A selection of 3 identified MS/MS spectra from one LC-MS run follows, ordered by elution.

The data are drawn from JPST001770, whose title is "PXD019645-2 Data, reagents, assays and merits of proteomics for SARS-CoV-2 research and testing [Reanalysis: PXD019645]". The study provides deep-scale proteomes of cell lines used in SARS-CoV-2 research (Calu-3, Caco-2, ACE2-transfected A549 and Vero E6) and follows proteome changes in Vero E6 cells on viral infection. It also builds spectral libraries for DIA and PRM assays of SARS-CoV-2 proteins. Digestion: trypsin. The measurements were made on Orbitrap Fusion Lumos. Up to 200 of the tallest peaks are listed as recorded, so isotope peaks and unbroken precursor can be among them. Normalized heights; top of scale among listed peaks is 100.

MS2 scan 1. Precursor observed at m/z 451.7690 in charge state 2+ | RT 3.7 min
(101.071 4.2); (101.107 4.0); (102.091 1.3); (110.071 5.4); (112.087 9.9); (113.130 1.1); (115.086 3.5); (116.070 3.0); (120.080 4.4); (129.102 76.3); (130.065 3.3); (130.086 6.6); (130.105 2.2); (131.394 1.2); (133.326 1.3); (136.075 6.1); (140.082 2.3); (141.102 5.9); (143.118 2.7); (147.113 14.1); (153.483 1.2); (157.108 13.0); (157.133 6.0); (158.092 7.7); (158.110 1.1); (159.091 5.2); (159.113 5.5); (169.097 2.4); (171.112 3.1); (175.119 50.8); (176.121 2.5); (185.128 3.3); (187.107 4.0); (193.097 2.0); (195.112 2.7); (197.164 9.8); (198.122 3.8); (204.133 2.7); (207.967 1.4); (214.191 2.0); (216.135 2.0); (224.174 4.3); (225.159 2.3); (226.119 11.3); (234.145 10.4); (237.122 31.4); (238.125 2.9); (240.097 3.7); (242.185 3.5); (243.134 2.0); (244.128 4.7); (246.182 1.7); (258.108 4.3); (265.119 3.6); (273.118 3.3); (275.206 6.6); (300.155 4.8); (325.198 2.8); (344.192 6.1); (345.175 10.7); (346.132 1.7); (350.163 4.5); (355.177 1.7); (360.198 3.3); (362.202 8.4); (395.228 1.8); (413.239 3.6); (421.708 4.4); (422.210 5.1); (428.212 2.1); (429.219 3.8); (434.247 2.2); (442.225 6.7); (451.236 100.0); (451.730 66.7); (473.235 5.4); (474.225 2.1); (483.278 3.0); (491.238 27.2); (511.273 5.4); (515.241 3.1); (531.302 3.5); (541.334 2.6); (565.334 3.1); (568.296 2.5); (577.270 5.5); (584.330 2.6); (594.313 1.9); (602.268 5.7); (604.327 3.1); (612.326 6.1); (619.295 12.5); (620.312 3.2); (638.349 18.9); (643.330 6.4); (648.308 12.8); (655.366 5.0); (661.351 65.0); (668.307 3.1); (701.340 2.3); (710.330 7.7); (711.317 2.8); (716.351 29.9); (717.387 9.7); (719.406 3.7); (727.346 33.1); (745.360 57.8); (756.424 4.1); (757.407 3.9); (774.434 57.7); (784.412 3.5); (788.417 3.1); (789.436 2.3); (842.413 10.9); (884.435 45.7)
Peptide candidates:
1. KLGLEQSK [firm, 99%]
Modified residues: none
Formula: C39H71N11O13
Precursor neutral mass: 901.523 Da
Matched peaks:
| m/z | ion |
|---|---|
| 129.102 | y1-18 |
| 661.351 | y6 |
| 774.434 | y7 |
| 237.122 | y4-18(2+) |
| 147.113 | y1 |
| 345.175 | y3-17 |
| 234.145 | y2 |
| 362.202 | y3 |
| 130.086 | y1-17 |
| 344.192 | y3-18 |
| 473.235 | y4-18 |
| 300.155 | internal GLE |
| 224.174 | b2-18 |
| 101.071 | Q immonium |
| 756.424 | b7 |
| 101.107 | a1 |
| 757.407 | y7-17 |
| 413.239 | internal LGLE |
| 242.185 | b2 |
| 604.327 | y5 |
| 541.334 | b5 |
| 225.159 | b2-17 |
| 130.105 | y1-18 iso1 |
| 428.212 | internal GLEQ |
| 214.191 | a2 |
| 216.135 | y2-18 |
Looks chimeric with: RPAWTDR (2+), giving y1 175.119, b3 325.198, b4 511.273, y4 577.270, b5 612.326, y5 648.308, b6 727.346, y6 745.360

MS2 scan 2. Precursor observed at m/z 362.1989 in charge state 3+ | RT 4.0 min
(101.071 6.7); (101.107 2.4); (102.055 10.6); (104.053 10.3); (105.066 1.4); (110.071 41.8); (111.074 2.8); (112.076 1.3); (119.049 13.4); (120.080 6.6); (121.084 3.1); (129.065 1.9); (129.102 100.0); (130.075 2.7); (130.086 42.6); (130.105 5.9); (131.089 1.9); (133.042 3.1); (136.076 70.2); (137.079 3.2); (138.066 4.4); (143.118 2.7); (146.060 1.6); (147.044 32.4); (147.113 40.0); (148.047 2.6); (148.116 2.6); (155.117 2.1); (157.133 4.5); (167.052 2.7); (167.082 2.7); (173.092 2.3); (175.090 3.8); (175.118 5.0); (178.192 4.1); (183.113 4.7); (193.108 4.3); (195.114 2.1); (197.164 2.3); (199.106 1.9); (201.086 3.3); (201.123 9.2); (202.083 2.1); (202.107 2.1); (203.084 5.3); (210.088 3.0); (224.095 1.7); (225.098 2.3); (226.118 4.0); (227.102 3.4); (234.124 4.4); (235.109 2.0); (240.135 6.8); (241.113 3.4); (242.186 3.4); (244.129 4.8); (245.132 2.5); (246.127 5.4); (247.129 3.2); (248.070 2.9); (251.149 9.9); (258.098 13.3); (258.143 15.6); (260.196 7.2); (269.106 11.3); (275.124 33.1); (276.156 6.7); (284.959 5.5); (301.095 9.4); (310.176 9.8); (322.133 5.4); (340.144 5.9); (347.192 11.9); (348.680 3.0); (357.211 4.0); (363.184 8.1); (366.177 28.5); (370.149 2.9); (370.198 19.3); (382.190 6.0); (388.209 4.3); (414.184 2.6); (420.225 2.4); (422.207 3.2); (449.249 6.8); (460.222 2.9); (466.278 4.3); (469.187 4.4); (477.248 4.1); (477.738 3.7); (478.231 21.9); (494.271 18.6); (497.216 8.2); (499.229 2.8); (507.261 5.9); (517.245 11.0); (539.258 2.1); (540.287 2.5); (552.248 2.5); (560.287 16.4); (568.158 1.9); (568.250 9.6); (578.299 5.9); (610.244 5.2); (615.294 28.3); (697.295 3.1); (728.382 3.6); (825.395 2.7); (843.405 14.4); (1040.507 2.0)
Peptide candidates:
1. IKDLHMAEK [firm, 99%]
Modified residues: none
Formula: C47H81N13O14S
Precursor neutral mass: 1083.575 Da
Matched peaks:
| m/z | ion |
|---|---|
| 129.102 | y1-18 |
| 130.086 | y1-17 |
| 110.071 | H immonium |
| 147.113 | y1 |
| 366.177 | internal DLH |
| 615.294 | y5 |
| 478.231 | y4 |
| 494.271 | internal KDLH |
| 258.143 | y2-18 |
| 843.405 | y7 |
| 347.192 | y3 |
| 102.055 | E immonium |
| 104.053 | M immonium |
| 497.216 | internal DLHM |
| 276.156 | y2 |
| 382.190 | internal LHM |
| 130.105 | y1-18 iso1 |
| 340.144 | internal HMA |
| 469.187 | internal HMAE |
| 477.248 | y8-18(2+) |
| 357.211 | b3 |
| 477.738 | y8-17(2+) |
| 728.382 | y6 |
| 242.186 | b2 |
| 422.207 | y7(2+) |
| 460.222 | y4-18 |
| 111.074 | H immonium iso1 |
| 825.395 | y7-18 |
| 148.116 | y1 iso1 |
| 101.107 | K immonium |
| 131.089 | y1-17 iso1 |

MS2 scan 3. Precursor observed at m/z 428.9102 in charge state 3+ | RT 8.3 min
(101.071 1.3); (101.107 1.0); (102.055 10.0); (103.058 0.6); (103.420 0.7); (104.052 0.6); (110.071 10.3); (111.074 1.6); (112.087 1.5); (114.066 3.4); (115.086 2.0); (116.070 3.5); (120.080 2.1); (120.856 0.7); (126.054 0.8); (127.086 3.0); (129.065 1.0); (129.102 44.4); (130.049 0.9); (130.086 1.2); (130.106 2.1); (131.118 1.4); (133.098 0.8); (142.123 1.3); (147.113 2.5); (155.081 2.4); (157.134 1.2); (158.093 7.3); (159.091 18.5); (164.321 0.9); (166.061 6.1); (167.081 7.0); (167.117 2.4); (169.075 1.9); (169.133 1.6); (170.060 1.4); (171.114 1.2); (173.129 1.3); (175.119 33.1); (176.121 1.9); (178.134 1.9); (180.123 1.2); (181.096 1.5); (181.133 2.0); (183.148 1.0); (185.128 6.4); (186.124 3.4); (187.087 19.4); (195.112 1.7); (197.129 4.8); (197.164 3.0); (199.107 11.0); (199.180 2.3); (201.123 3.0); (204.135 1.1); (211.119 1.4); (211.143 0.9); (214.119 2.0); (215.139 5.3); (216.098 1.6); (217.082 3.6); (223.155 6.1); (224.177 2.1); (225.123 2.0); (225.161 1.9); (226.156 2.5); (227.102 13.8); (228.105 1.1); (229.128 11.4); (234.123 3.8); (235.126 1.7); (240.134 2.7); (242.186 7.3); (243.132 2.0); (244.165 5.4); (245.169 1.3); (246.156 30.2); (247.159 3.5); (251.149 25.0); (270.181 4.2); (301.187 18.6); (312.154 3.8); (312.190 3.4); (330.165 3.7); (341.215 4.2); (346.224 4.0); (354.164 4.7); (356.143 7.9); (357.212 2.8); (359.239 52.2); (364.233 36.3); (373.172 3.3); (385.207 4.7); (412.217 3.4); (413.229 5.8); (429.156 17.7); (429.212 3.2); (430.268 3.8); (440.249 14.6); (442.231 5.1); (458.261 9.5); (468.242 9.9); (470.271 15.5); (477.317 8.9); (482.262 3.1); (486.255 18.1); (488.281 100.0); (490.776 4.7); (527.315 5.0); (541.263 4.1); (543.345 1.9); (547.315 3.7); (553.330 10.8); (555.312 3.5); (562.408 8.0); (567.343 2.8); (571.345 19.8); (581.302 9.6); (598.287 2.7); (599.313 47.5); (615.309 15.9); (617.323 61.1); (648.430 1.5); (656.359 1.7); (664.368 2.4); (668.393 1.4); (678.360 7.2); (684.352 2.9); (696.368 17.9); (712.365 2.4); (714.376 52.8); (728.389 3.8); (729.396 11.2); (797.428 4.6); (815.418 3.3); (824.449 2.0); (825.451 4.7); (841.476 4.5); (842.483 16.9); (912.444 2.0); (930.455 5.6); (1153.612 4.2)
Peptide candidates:
1. IKLDTPEEIAR [firm, 98%]
Modified residues: none
Formula: C56H97N15O19
Precursor neutral mass: 1283.709 Da
Matched peaks:
| m/z | ion |
|---|---|
| 488.281 | y4 |
| 617.323 | y5 |
| 714.376 | y6 |
| 359.239 | y3 |
| 599.313 | y5-18 |
| 175.119 | y1 |
| 246.156 | y2 |
| 571.345 | b5 |
| 696.368 | y6-18 |
| 470.271 | y4-18 |
| 227.102 | internal PE |
| 229.128 | y2-17 |
| 199.107 | internal TP |
| 553.330 | b5-18 |
| 102.055 | E immonium |
| 458.261 | internal KLDT |
| 356.143 | internal PEE |
| 158.093 | y1-17 |
| 242.186 | b2 |
| 185.128 | internal IA |
| 930.455 | y8 |
| 215.139 | internal EI-28 |
| 1153.612 | y10-18 |
| 312.154 | internal LDT-18 |
| 330.165 | internal LDT |
| 217.082 | internal DT |
| 247.159 | y2 iso1 |
| 815.418 | y7 |
| 357.212 | internal KLD |
| 224.177 | b2-18 |
| 243.132 | internal EI |
| 225.123 | internal EI-18 |
| 912.444 | y8-18 |
| 176.121 | y1 iso1 |
| 225.161 | b2-17 |
| 543.345 | a5 |
| 169.133 | b3-18(2+) |
| 112.087 | R-17 immonium |
| 181.096 | internal TP-18 |
| 668.393 | b6 |
| 180.123 | y3(2+) |
| 171.114 | internal TP-28 |
| 157.134 | internal IA-28 |
| 228.105 | internal PE iso1 |
| 101.107 | K immonium |
| 103.058 | E immonium iso1 |